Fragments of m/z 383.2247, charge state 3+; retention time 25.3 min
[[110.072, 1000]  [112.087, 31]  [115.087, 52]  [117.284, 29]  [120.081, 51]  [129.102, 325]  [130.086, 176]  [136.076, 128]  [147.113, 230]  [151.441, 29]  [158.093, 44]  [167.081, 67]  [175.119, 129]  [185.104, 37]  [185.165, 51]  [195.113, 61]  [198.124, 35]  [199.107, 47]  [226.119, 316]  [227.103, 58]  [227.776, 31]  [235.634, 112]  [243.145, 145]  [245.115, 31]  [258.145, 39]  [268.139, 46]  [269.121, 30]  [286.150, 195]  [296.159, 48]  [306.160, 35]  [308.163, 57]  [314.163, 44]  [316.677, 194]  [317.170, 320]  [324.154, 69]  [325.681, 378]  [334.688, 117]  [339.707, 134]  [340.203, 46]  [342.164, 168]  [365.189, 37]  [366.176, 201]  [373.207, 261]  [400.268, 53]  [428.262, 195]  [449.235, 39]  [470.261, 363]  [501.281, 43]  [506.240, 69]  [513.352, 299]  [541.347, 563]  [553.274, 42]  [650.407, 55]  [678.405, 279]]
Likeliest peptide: RLSALHPPEK
ID confidence: 99%
Other possibilities: none close
Modified residues: none
Calculated monoisotopic mass: 1146.6509 Da
Precursor error: +1.2 ppm
Share of listed intensity explained: 58%
Protein match: Signal recognition particle receptor subunit alpha (SRPRA, P08240)
Protein's organism: Homo sapiens
Observed mass: 1146.652 Da
Order not fixed by the main ion series: R1-A4, P8-E9
Marked peaks:
110.072  imm H
541.347  b5
470.261  y4
129.102  y1-H2O
513.352  a5
678.405  b6
373.207  y3
147.113  y1
428.262  b4
130.086  y1-NH3
339.707  b6(2+)
235.634  y4(2+)
324.154  internal PPE
195.113  internal PP
227.103  internal PE
650.407  a6
400.268  a4
199.107  internal PE-CO
501.281  b9(2+)
258.145  y2-H2O
112.087  imm R-NH3

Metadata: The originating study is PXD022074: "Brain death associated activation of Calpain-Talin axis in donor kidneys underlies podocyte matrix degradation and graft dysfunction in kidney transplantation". The sample originates from Homo sapiens. Recorded for this sample: run type: fraction series; material: kidney cortex biopsy, pooled; fraction: gel slice 10. Digestion enzyme: trypsin. Which instrument? Q Exactive HF.